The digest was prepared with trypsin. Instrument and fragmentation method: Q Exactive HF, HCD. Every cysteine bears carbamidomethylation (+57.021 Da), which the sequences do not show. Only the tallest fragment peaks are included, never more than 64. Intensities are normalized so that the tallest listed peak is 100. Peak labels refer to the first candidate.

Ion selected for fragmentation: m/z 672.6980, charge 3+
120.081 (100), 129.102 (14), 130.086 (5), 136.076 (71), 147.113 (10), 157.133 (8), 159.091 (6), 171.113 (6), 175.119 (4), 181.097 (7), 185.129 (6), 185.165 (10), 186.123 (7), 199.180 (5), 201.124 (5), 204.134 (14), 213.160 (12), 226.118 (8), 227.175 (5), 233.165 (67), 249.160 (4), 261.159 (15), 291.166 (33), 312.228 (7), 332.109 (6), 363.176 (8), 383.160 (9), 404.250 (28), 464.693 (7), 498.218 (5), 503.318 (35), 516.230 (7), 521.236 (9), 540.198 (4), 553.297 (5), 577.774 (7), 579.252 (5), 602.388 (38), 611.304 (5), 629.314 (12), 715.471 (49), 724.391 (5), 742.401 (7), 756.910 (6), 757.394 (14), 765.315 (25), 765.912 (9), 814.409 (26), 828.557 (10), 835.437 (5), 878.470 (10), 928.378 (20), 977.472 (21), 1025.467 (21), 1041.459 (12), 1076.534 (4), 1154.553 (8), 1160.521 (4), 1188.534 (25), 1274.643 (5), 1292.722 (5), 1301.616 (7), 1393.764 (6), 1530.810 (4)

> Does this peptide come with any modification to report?
No, there is none to report.

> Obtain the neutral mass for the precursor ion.
Evaluating 3 × (m/z − 1.00728) gives 2015.072 Da.

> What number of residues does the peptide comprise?
18 residues.

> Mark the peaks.
y1 +K 147.11, y2 +G 204.13, y3 +S 291.17, y4 +L 404.25, y5 +V 503.32, y6 +V 602.39, y7 +L 715.47, y8 +I 828.56, y12 1292.72, y13 +T 1393.76, y14 +H 1530.81, y14²⁺ 765.91, y16²⁺ +PQ 878.47, b2 +FL 261.16, b9 1025.47, b10 +Y 1188.53, b11 +I 1301.62, b13²⁺ +LV 757.39, y1-H2O 129.10, y1-NH3 130.09, y2-H2O 186.12, y14-H2O²⁺ 756.91, a2 233.17, int LV-CO 185.17, int IL-CO 199.18, int LS 201.12, int LV 213.16, int PQ 226.12, int IL 227.18, int LVV 312.23, int PQH 363.18, int PQHTD 579.25, Imm-F 120.08, Imm-Y 136.08

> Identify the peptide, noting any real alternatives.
{"FLPQHTDADYILVVLSGK": "confident, 99%"}

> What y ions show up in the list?
y1, y2, y3, y4, y5, y6, y7, y8, y12, y13, y14 and y16.

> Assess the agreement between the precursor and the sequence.
Calc. m/z 672.6982, error -0.3 ppm.